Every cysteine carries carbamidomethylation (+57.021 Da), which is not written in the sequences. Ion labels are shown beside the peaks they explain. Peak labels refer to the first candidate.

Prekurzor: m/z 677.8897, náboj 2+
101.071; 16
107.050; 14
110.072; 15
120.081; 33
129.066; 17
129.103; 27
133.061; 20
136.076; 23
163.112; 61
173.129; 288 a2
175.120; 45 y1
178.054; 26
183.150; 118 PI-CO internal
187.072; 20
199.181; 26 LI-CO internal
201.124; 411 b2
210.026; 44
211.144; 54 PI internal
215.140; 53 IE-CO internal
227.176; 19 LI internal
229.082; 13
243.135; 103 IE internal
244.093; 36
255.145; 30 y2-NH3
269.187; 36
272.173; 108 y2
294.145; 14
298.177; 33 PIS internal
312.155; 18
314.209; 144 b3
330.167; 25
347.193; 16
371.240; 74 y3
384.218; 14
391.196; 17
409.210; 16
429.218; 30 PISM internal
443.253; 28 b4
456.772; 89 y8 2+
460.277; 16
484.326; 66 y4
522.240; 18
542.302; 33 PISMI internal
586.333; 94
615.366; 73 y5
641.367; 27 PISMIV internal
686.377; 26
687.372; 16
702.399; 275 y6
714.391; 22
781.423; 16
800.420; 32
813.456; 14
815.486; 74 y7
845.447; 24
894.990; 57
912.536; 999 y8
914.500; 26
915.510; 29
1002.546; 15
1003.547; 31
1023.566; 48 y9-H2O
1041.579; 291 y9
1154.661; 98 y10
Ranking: {"SLIEPISMIVPR": "almost certain, 99%"}
Mods: none; Molecular formula: C61H107N15O17S; Theoretical neutral mass: 1353.7690 Da; Precursor error: -3.1 ppm; Explained intensity: 79%; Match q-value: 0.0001; Taxon: Homo sapiens; Order taken from the database: S1-L2

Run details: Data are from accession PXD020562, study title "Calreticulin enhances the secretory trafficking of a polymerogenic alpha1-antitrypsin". The sample analysed here came from Homo sapiens. Enzyme used for proteolysis: trypsin. The spectra were recorded with HCD fragmentation.